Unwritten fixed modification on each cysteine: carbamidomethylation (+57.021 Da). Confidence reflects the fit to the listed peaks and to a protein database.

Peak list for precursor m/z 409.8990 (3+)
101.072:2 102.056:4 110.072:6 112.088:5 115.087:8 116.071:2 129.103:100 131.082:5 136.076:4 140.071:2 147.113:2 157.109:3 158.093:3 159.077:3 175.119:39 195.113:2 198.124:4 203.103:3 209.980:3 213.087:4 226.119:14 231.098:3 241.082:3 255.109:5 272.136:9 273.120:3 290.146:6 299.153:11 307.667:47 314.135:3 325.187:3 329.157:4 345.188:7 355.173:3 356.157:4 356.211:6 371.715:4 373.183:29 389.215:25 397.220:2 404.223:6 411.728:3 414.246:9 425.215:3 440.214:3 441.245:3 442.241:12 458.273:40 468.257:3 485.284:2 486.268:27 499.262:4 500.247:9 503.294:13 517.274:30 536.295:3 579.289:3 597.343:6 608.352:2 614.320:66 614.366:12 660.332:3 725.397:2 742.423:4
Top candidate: RDTIKPQVDR
P(correct): 99%
Competing matches: none found
Chemical formula: C51H90N18O17
Calculated monoisotopic mass: 1226.6731 Da
Explained intensity: 57%
Cleavages seen: 9 of 9
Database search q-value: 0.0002
Order not fixed by the main ion series: none
Identified fragments:
101.07,imm(Q)
112.09,imm(R-NH3)
157.11,y_1-H2O
158.09,y_1-NH3
175.12,y_1
195.11,y_3^2+
198.12,internal PQ-CO
226.12,internal PQ
255.11,b_2-NH3
272.14,b_2
273.12,y_2-NH3
290.15,y_2
299.15,y_5-NH3^2+
307.67,y_5^2+
325.19,internal PQV
345.19,a_3
355.17,b_3-H2O
356.16,b_3-NH3
356.21,b_6^2+
371.72,y_6^2+
373.18,b_3
389.22,y_3
404.22,precursor-NH3^3+
411.73,b_7-NH3^2+
440.21,internal PQVD
458.27,a_4
468.26,b_4-H2O
486.27,b_4
499.26,y_4-H2O
500.25,y_4-NH3
517.27,y_4
536.30,y_9^2+
614.37,b_5
725.40,y_6-NH3
742.42,y_6

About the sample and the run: The sample was obtained from Macrostomum lignano. Experimental condition: strain: DV1; material: tail tissue; extract: deglycosylated. Digest: trypsin. Precursors were fragmented using HCD; instrument: Q Exactive.